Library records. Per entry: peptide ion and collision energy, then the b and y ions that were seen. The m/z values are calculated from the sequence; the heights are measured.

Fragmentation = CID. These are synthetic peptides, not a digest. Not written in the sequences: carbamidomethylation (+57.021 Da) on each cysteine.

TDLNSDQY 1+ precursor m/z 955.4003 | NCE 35
- m/z: 310.140 i: 3 id: y2
- m/z: 425.167 i: 4 id: y3
- m/z: 444.209 i: 9 id: b4
- m/z: 512.199 i: 4 id: y4
- m/z: 531.241 i: 12 id: b5
- m/z: 626.242 i: 10 id: y5
- m/z: 646.268 i: 57 id: b6
- m/z: 739.326 i: 38 id: y6
- m/z: 774.326 i: 100 id: b7

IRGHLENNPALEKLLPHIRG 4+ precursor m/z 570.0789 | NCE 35
- m/z: 173.116 i: 3 id: y3^2+
- m/z: 232.140 i: 2 id: y2
- m/z: 241.645 i: 5 id: y4^2+
- m/z: 270.192 i: 2 id: b2
- m/z: 274.152 i: 2 id: b7^3+
- m/z: 289.182 i: 6 id: b5^2+
- m/z: 290.172 i: 18 id: y5^2+
- m/z: 327.214 i: 2 id: b3
- m/z: 344.518 i: 2 id: b9^3+
- m/z: 345.224 i: 6 id: y3
- m/z: 346.714 i: 3 id: y6^2+
- m/z: 353.703 i: 15 id: b6^2+
- m/z: 354.885 i: 3 id: y9^3+
- m/z: 392.580 i: 1 id: y10^3+
- m/z: 403.256 i: 4 id: y7^2+
- m/z: 405.891 i: 2 id: b11^3+
- m/z: 410.725 i: 16 id: b7^2+
- m/z: 416.259 i: 2 id: y11^3+
- m/z: 448.610 i: 40 id: y12^3+
- m/z: 464.273 i: 26 id: b4
- m/z: 467.303 i: 57 id: y8^2+
- m/z: 482.283 i: 13 id: y4
- m/z: 486.624 i: 16 id: y13^3+
- m/z: 491.604 i: 5 id: b13^3+
- m/z: 516.273 i: 12 id: b9^2+
- m/z: 524.639 i: 13 id: y14^3+
- m/z: 529.298 i: 30 id: b14^3+
- m/z: 531.825 i: 28 id: y9^2+
- m/z: 551.791 i: 54 id: b10^2+
- m/z: 577.357 i: 7 id: b5
- m/z: 579.336 i: 100 id: y5
- m/z: 588.367 i: 14 id: y10^2+
- m/z: 599.344 i: 10 id: b16^3+
- m/z: 605.348 i: 6 id: y16^3+
- m/z: 608.333 i: 14 id: b11^2+
- m/z: 623.885 i: 16 id: y11^2+
- m/z: 645.030 i: 4 id: b17^3+
- m/z: 651.034 i: 3 id: y17^3+
- m/z: 670.041 i: 8 id: y18^3+
- m/z: 672.411 i: 98 id: y12^2+
- m/z: 682.725 i: 3 id: b18^3+
- m/z: 692.420 i: 23 id: y6
- m/z: 706.399 i: 14 id: b6
- m/z: 722.075 i: 3 id: y19^3+
- m/z: 729.433 i: 20 id: y13^2+
- m/z: 734.759 i: 6 id: b19^3+
- m/z: 736.902 i: 8 id: b13^2+
- m/z: 786.454 i: 29 id: y14^2+
- m/z: 793.444 i: 12 id: b14^2+
- m/z: 805.504 i: 14 id: y7
- m/z: 820.442 i: 7 id: b7
- m/z: 849.986 i: 7 id: b15^2+
- m/z: 850.976 i: 13 id: y15^2+
- m/z: 907.518 i: 2 id: y16^2+
- m/z: 933.599 i: 2 id: y8
- m/z: 934.485 i: 11 id: b8
- m/z: 967.042 i: 1 id: b17^2+
- m/z: 976.047 i: 1 id: y17^2+
- m/z: 1062.642 i: 1 id: y9

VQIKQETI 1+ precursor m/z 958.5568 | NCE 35
- m/z: 341.218 i: 25 id: b3
- m/z: 469.313 i: 21 id: b4
- m/z: 490.251 i: 6 id: y4
- m/z: 597.372 i: 54 id: b5
- m/z: 618.346 i: 54 id: y5
- m/z: 726.414 i: 96 id: b6
- m/z: 731.430 i: 75 id: y6
- m/z: 827.462 i: 100 id: b7
- m/z: 859.488 i: 2 id: y7

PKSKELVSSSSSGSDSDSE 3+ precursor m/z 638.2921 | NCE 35
- m/z: 235.092 i: 7 id: y2
- m/z: 437.151 i: 3 id: y4
- m/z: 552.178 i: 7 id: y5
- m/z: 570.325 i: 4 id: b5
- m/z: 609.322 i: 14 id: b12^2+
- m/z: 681.349 i: 10 id: b14^2+
- m/z: 683.409 i: 2 id: b6
- m/z: 696.232 i: 2 id: y7
- m/z: 738.862 i: 16 id: b15^2+
- m/z: 782.477 i: 24 id: b7
- m/z: 783.264 i: 6 id: y8
- m/z: 839.892 i: 100 id: b17^2+
- m/z: 844.361 i: 1 id: y17^2+
- m/z: 870.296 i: 3 id: y9
- m/z: 883.408 i: 76 id: b18^2+
- m/z: 957.328 i: 2 id: y10
- m/z: 1130.605 i: 2 id: b11
- m/z: 1131.392 i: 1 id: y12

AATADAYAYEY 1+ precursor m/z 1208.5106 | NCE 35
- m/z: 430.193 i: 3 id: b5
- m/z: 474.187 i: 3 id: y3
- m/z: 501.230 i: 1 id: b6
- m/z: 545.224 i: 2 id: y4
- m/z: 664.294 i: 20 id: b7
- m/z: 708.288 i: 12 id: y5
- m/z: 735.331 i: 33 id: b8
- m/z: 779.325 i: 5 id: y6
- m/z: 894.352 i: 7 id: y7
- m/z: 898.394 i: 57 id: b9
- m/z: 965.389 i: 4 id: y8
- m/z: 1027.437 i: 100 id: b10
- m/z: 1066.436 i: 5 id: y9

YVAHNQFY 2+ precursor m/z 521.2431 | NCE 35
- m/z: 182.081 i: 48 id: y1
- m/z: 236.121 i: 2 id: b4^2+
- m/z: 263.139 i: 8 id: b2
- m/z: 293.143 i: 2 id: b5^2+
- m/z: 329.150 i: 22 id: y2
- m/z: 334.176 i: 1 id: b3
- m/z: 357.172 i: 3 id: b6^2+
- m/z: 390.177 i: 3 id: y6^2+
- m/z: 430.706 i: 100 id: b7^2+
- m/z: 439.711 i: 10 id: y7^2+
- m/z: 457.208 i: 3 id: y3
- m/z: 471.235 i: 4 id: b4
- m/z: 571.251 i: 2 id: y4
- m/z: 585.278 i: 4 id: b5
- m/z: 708.310 i: 3 id: y5
- m/z: 713.337 i: 28 id: b6
- m/z: 779.347 i: 24 id: y6
- m/z: 860.405 i: 86 id: b7
- m/z: 878.416 i: 2 id: y7

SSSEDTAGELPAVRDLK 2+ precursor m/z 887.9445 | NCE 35
- m/z: 260.197 i: 7 id: y2
- m/z: 375.224 i: 1 id: y3
- m/z: 456.287 i: 2 id: y8^2+
- m/z: 506.173 i: 3 id: b5
- m/z: 531.325 i: 16 id: y4
- m/z: 549.319 i: 3 id: y10^2+
- m/z: 584.838 i: 2 id: y11^2+
- m/z: 607.221 i: 4 id: b6
- m/z: 630.393 i: 7 id: y5
- m/z: 635.362 i: 23 id: y12^2+
- m/z: 678.258 i: 6 id: b7
- m/z: 692.875 i: 17 id: y13^2+
- m/z: 700.836 i: 3 id: b14^2+
- m/z: 701.430 i: 6 id: y6
- m/z: 735.279 i: 11 id: b8
- m/z: 757.396 i: 8 id: y14^2+
- m/z: 758.350 i: 5 id: b15^2+
- m/z: 798.483 i: 100 id: y7
- m/z: 800.912 i: 23 id: y15^2+
- m/z: 814.892 i: 17 id: b16^2+
- m/z: 844.429 i: 11 id: y16^2+
- m/z: 864.322 i: 12 id: b9
- m/z: 911.567 i: 38 id: y8
- m/z: 977.406 i: 11 id: b10
- m/z: 1040.610 i: 11 id: y9
- m/z: 1074.459 i: 3 id: b11
- m/z: 1097.631 i: 35 id: y10
- m/z: 1145.496 i: 2 id: b12
- m/z: 1168.668 i: 14 id: y11
- m/z: 1244.564 i: 6 id: b13
- m/z: 1269.716 i: 13 id: y12
- m/z: 1384.743 i: 4 id: y13
- m/z: 1400.665 i: 5 id: b14
- m/z: 1513.786 i: 5 id: y14
- m/z: 1515.692 i: 57 id: b15
- m/z: 1600.818 i: 2 id: y15
- m/z: 1628.776 i: 9 id: b16

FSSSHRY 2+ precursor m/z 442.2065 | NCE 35
- m/z: 182.081 i: 10 id: y1
- m/z: 235.108 i: 32 id: b2
- m/z: 281.640 i: 6 id: y4^2+
- m/z: 325.156 i: 71 id: y5^2+
- m/z: 338.182 i: 19 id: y2
- m/z: 351.670 i: 28 id: b6^2+
- m/z: 368.672 i: 56 id: y6^2+
- m/z: 409.172 i: 6 id: b4
- m/z: 475.241 i: 28 id: y3
- m/z: 546.231 i: 6 id: b5
- m/z: 562.273 i: 41 id: y4
- m/z: 649.305 i: 100 id: y5
- m/z: 702.332 i: 5 id: b6
- m/z: 736.337 i: 23 id: y6

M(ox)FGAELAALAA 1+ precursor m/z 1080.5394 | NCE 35
- m/z: 552.212 i: 1 id: b5
- m/z: 665.296 i: 3 id: b6
- m/z: 736.333 i: 8 id: b7
- m/z: 807.371 i: 22 id: b8
- m/z: 920.455 i: 64 id: b9
- m/z: 991.492 i: 100 id: b10

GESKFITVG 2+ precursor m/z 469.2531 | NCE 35
- m/z: 175.108 i: 17 id: y2
- m/z: 187.071 i: 12 id: b2
- m/z: 201.603 i: 12 id: b4^2+
- m/z: 274.103 i: 1 id: b3
- m/z: 276.155 i: 18 id: y3
- m/z: 382.203 i: 3 id: b7^2+
- m/z: 389.239 i: 4 id: y4
- m/z: 402.198 i: 7 id: b4
- m/z: 431.737 i: 100 id: b8^2+
- m/z: 536.308 i: 6 id: y5
- m/z: 549.267 i: 4 id: b5
- m/z: 662.351 i: 40 id: b6
- m/z: 664.403 i: 4 id: y6
- m/z: 751.435 i: 36 id: y7
- m/z: 763.398 i: 47 id: b7

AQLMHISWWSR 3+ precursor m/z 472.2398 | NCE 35
- m/z: 200.103 i: 12 id: b2
- m/z: 262.151 i: 2 id: y2
- m/z: 313.187 i: 2 id: b3
- m/z: 347.689 i: 1 id: b6^2+
- m/z: 391.205 i: 3 id: b7^2+
- m/z: 417.716 i: 2 id: y6^2+
- m/z: 444.228 i: 3 id: b4
- m/z: 448.230 i: 8 id: y3
- m/z: 484.245 i: 2 id: b8^2+
- m/z: 486.246 i: 7 id: y7^2+
- m/z: 551.766 i: 18 id: y8^2+
- m/z: 577.284 i: 1 id: b9^2+
- m/z: 581.286 i: 2 id: b5
- m/z: 608.308 i: 100 id: y9^2+
- m/z: 634.310 i: 5 id: y4
- m/z: 672.338 i: 3 id: y10^2+
- m/z: 721.342 i: 4 id: y5
- m/z: 834.426 i: 1 id: y6

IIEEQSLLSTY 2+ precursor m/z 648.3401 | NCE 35
- m/z: 182.081 i: 3 id: y1
- m/z: 227.175 i: 10 id: b2
- m/z: 283.129 i: 37 id: y2
- m/z: 356.218 i: 10 id: b3
- m/z: 370.161 i: 100 id: y3
- m/z: 483.245 i: 47 id: y4
- m/z: 485.261 i: 27 id: b4
- m/z: 596.329 i: 37 id: y5
- m/z: 613.319 i: 53 id: b5
- m/z: 683.361 i: 33 id: y6
- m/z: 700.351 i: 17 id: b6
- m/z: 813.435 i: 50 id: b7
- m/z: 926.519 i: 80 id: b8
- m/z: 940.462 i: 3 id: y8
- m/z: 1013.551 i: 7 id: b9
- m/z: 1114.599 i: 10 id: b10